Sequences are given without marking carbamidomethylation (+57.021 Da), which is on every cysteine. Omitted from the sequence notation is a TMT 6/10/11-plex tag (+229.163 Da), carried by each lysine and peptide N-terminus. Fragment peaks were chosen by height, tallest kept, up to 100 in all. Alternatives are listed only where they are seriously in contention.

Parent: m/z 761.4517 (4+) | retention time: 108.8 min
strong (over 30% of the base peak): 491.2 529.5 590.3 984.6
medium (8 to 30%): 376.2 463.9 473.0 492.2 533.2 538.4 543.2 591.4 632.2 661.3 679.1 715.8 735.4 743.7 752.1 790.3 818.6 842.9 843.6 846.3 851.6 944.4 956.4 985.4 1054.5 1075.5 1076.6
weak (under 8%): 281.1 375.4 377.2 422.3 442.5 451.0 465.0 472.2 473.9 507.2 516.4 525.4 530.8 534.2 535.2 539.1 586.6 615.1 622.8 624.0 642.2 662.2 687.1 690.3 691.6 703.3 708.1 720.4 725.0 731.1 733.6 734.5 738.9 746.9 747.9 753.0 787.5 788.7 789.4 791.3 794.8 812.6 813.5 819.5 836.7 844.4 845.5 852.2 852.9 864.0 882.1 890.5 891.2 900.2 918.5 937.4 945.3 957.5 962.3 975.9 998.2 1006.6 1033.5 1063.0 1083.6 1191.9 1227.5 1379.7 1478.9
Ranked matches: {"FGVVQTTLPAILNTLLTLQEAVDK": "99%"}
Mods: only the fixed ones
Error: -0.2 ppm
Explained intensity: 45%
Cleavages seen: 12 of 23
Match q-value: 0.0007
From protein: Nucleoporin NDC1 (NDC1, Q9BTX1)
Position in protein: 581-604
Organism: Homo sapiens
Interpreted peaks:
- y2+, 491.2
- y3+, 590.3
- y16++, 984.6
- y1+, 376.2
- b8+, 1075.5
- y4+, 661.3
- b16++, 956.4
- y2+ iso1, 492.2
- b18-H2O++ or b18-NH3++, 1054.5
- y3+ iso1, 591.4
- b7-H2O+, 944.4
- b12++, 735.4
- b4+, 632.2
- b3+, 533.2
- b8++, 538.4
- b8+ iso1, 1076.6
- y5+, 790.3
- b14++, 842.9
- y4+ iso1, 662.2
- y6+, 918.5
- y5+ iso1, 791.3
- b18++, 1063.0
- b3+ iso1, 534.2
- b7-H2O+ iso1, 945.3
- y12++, 787.5

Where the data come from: The origin of the sample is Homo sapiens. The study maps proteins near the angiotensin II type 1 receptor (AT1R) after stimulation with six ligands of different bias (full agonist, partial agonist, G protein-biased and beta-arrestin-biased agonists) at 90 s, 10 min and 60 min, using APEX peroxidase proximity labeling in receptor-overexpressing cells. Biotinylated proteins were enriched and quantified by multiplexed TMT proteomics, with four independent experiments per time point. Recorded for this sample: material: cells (streptavidin-enriched proximity-labeled proteins); genotype: doxycycline-inducible AT1R-APEX overexpression; extract: biotin-streptavidin enrichment; method: TMT multiplexed labeling, Orbitrap. Proteolytic enzyme: trypsin. MS/MS fragmentation: CID. Low-resolution MS/MS; allow 0.5 m/z on fragment masses.